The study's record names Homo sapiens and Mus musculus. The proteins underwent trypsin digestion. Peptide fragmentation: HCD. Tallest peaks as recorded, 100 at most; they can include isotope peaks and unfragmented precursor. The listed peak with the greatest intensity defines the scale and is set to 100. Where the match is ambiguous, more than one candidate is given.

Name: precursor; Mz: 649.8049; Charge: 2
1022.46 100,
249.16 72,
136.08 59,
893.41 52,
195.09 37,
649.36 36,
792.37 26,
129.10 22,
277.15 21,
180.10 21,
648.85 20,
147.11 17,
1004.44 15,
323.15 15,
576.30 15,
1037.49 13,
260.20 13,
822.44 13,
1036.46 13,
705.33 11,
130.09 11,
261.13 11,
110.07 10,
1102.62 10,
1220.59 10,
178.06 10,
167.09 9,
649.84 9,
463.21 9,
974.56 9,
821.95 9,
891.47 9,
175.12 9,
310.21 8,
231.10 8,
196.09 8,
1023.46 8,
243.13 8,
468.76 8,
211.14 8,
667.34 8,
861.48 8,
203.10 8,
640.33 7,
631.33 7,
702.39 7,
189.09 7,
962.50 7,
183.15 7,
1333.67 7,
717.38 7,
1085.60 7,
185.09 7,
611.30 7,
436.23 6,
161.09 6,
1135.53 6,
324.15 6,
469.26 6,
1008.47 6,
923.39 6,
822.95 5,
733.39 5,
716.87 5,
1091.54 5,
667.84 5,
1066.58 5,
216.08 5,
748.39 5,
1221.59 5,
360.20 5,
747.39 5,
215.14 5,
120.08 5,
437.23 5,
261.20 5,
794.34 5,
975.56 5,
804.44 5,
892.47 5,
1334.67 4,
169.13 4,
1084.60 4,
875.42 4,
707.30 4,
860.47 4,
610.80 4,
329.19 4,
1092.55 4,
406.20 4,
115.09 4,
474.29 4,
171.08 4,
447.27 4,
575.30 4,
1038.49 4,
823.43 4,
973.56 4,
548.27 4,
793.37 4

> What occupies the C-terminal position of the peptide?
Arginine, symbol R.

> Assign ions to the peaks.
136.08 is imm. Y, 161.09 is int. TS-CO, 171.08 is int. TS-H2O, 175.12 is y1, 189.09 is int. TS, 203.10 is int. ET-CO, 215.14 is int. IE-CO, 231.10 is int. ET, 243.13 is int. IE, 249.16 is a2, 277.15 is b2, 360.20 is y4, 406.20 is b3, 463.21 is y5, 576.30 is y6, 705.33 is y7, 792.37 is y8, 793.37 is y8 isotope, 875.42 is y9-H2O, 893.41 is y9, 1004.44 is y10-H2O, 1022.46 is y10, 1023.46 is y10 isotope, 1135.53 is y11

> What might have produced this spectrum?
YIETSELCGGAR - high, 99%

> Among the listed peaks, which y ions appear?
y1, y4, y5, y6, y7, y8, y9, y10 and y11.

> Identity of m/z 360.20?
The m/z 360.20 peak is y4, meaning the last 4 residues (GGAR), charge 1+.